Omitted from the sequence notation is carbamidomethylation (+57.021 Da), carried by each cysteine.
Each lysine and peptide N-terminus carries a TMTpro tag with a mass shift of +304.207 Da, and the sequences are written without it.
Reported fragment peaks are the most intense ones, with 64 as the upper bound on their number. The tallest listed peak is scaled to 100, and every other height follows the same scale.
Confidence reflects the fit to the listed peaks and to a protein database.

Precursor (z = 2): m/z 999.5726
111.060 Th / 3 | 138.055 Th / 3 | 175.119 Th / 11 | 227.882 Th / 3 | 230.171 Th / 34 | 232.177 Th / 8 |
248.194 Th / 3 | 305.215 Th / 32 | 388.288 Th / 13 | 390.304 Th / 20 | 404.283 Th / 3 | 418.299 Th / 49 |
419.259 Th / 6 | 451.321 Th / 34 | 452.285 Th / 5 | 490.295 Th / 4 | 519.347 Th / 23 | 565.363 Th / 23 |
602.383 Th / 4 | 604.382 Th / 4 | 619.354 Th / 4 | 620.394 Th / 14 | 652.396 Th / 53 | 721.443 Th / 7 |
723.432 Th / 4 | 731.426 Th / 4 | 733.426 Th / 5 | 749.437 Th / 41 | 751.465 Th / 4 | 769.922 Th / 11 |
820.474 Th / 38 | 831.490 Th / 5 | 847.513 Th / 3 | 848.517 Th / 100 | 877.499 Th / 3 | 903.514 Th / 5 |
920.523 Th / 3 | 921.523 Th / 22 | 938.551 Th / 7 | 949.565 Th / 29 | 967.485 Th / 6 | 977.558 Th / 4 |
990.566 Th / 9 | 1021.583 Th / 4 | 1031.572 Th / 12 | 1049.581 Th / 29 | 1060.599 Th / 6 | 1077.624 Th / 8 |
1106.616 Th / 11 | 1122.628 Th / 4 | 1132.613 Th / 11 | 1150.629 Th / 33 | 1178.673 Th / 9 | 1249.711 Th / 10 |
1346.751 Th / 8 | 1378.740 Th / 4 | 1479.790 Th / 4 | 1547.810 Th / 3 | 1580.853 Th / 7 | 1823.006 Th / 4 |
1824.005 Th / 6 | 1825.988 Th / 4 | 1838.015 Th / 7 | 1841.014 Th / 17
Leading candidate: LTTEATQTPVSNK, 99%
Elemental formula: C74[13C]14H150N18[15N]4O29; Bond coverage: 12 of 12; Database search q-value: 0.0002; Protein match: Nucleolar and spindle-associated protein 1 (NUSAP1, Q9BXS6); Residues: 342-354; Taxon: Homo sapiens; Neutral mass: 1997.131 Da; Residues whose order the peaks leave open: none
Fragment matches: 451.321 [y1], 565.363 [y2], 652.396 [y3], 751.465 [y4], 848.517 [y5], 949.565 [y6], 1077.624 [y7], 1178.673 [y8], 1249.711 [y9], 1378.740 [y10], 1479.790 [y11], 1580.853 [y12], 418.299 [b1], 519.347 [b2], 620.394 [b3], 749.437 [b4], 820.474 [b5], 921.523 [b6], 1049.581 [b7], 1150.629 [b8], 1346.751 [b10], 831.490 [y5-NH3], 1060.599 [y7-NH3], 602.383 [b3-H2O], 731.426 [b4-H2O], 903.514 [b6-H2O], 1031.572 [b7-H2O], 1132.613 [b8-H2O], 390.304 [a1], 721.443 [a4], 1021.583 [a7], 1122.628 [a8], 990.566 [precursor-H2O++], 305.215 [whole tag]

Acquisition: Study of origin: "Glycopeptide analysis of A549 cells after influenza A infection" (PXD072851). The sample: organism: Homo sapiens; influenza A virus; strain: A549; material: cells; fraction: F14. Enzyme: trypsin. Fragment ions were generated by HCD.